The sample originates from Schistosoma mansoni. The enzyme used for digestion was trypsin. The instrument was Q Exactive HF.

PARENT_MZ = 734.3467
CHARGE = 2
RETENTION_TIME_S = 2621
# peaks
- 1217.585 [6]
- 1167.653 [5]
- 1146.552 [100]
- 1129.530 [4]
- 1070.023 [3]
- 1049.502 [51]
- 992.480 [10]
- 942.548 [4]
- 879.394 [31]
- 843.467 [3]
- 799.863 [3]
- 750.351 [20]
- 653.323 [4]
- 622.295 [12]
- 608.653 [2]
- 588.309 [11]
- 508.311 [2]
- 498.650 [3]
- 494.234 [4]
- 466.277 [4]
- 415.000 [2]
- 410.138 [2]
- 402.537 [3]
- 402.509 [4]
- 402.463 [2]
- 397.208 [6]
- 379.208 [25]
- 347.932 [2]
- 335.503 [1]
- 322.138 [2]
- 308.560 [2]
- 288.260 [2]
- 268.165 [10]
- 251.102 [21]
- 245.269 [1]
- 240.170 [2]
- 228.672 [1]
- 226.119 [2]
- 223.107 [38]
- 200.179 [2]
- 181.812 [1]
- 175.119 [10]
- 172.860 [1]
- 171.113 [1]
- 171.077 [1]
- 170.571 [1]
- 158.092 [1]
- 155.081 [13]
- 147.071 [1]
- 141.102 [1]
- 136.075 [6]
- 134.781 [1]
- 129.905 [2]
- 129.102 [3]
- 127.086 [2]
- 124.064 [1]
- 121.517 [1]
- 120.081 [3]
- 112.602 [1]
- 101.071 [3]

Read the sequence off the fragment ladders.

Taking the precursor at m/z 734.3467 with its charge of 2+, we get a neutral mass of 1466.679 Da.

Starting from water plus a proton (19.018), the y series reads from the C-terminus:
y1 175.119: +156.101 = R
y3 379.208: +204.089 = tentatively F + G, order unknown
y4 494.234: +115.026 = D
y5 622.295: +128.061 = Q
y6 750.351: +128.056 = Q
y7 879.394: +129.043 = E
y8 992.480: +113.086 = L/I
y9 1049.502: +57.022 = G
y10 1146.552: +97.050 = P
y11 1217.585: +71.033 = A
Difference between MH+ and the last y ion: 250.10 = tentatively S + Y, order unknown

b ions in order from the N-terminus, measured from a proton (1.007):
b2 251.102: +250.095 = tentatively S + Y, order unknown
b3 322.138: +71.036 = A

These singly charged ions give only part of the sequence: [250.095 Da]APGLEQQD[204.089 Da]R. L is written for L/I.

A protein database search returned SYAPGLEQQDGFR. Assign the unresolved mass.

SY accounts for the 250.095 gap (calc. 250.095).
GF accounts for the 204.089 gap (calc. 204.090).
Whole peptide: calculated 1466.679 Da, measured 1466.679.

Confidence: very strong
Peak labels: 101.07 -> imm. Q; 120.08 -> imm. F; 127.09 -> PG-CO internal; 136.08 -> imm. Y; 155.08 -> PG internal; 158.09 -> y1-NH3; 171.11 -> GL internal; 175.12 -> y1; 223.11 -> a2; 226.12 -> APG internal; 251.10 -> b2; 268.17 -> PGL internal; 322.14 -> b3; 379.21 -> y3; 397.21 -> PGLE internal; 494.23 -> y4; 622.30 -> y5; 653.32 -> PGLEQQ internal; 750.35 -> y6; 879.39 -> y7; 992.48 -> y8; 1049.50 -> y9; 1129.53 -> y10-NH3; 1146.55 -> y10; 1217.59 -> y11